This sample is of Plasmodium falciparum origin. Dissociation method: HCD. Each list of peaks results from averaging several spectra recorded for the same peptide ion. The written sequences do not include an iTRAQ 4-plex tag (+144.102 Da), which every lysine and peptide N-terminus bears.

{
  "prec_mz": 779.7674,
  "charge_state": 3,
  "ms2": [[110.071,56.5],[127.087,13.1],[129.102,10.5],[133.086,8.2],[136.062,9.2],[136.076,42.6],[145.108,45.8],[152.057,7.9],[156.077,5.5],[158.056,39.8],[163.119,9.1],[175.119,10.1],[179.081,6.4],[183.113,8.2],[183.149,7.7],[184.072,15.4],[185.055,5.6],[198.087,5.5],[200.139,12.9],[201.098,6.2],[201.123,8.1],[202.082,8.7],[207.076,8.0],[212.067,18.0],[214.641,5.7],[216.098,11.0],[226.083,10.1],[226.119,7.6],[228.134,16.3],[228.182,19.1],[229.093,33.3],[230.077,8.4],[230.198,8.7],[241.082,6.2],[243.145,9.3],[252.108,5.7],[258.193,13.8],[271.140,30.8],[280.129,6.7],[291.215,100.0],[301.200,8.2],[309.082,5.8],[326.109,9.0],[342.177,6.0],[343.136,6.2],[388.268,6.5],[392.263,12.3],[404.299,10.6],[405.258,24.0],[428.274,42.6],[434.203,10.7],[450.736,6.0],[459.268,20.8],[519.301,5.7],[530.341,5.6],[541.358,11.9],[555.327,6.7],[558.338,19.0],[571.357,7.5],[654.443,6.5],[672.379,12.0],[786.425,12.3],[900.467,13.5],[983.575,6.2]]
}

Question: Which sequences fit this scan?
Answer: ISNVNNNINNINNTLIHK
Match confidence: high
Next best: none

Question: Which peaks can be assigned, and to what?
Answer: {"110.071": "Imm-H", "145.108": "whole tag", "214.641": "y2++", "230.198": "a1", "258.193": "b1", "291.215": "y1", "342.177": "int NNI", "343.136": "int NNN", "428.274": "y2", "459.268": "b3", "530.341": "a4", "541.358": "y3", "558.338": "b4", "654.443": "y4", "672.379": "b5", "786.425": "b6", "900.467": "b7", "983.575": "y7"}

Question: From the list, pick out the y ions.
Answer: y1, y2, y3, y4 and y7.

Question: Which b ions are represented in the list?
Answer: b1, b3, b4, b5, b6 and b7.

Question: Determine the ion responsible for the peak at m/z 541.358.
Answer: The peak at m/z 541.358 comes from y3, that is, the last 3 residues (IHK), charge 1+.